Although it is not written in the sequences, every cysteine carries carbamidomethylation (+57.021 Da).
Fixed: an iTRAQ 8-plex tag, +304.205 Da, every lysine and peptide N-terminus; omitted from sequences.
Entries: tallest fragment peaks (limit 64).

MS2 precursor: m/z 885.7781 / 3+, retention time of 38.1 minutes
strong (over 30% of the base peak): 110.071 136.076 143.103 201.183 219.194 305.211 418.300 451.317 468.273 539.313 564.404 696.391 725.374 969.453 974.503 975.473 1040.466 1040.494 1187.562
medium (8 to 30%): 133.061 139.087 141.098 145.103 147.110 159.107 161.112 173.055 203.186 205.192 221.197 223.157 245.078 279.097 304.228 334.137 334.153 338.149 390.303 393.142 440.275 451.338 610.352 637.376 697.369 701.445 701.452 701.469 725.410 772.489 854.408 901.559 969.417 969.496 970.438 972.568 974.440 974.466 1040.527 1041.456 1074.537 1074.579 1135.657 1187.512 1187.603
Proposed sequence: YAADEDAFFADYAEAHLK, probability 0.99
Chemical formula: C108[13C]14H175N27[15N]2O37
Calculated monoisotopic mass: 2654.3114 Da
Cleavages seen: 14 of 17
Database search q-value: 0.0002
Order not shown by the fragments: F9-D11, A13-E14
Peaks accounted for:
- 136.076: imm. Y
- 451.317: y1
- 468.273: b1
- 969.453: b6
- 1040.494: b7
- 564.404: y2
- 305.211: tag ion
- 725.374: b4
- 539.313: b2
- 1187.562: b8
- 110.071: imm. H
- 701.469: y3
- 610.352: b3
- 772.489: y4
- 279.097: int DY
- 854.408: b5
- 1135.657: y7
- 245.078: int DE
- 972.568: y6
- 440.275: a1
- 338.149: int EAH

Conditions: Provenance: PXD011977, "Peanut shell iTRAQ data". organism=Arachis hypogaea. Sample conditions: run type: fraction series; material: shell; extract: high-pH reversed-phase peptide fraction; itraq channels: mixed treatment conditions. Digestion enzyme: trypsin. The instrument in this experiment was TripleTOF 5600.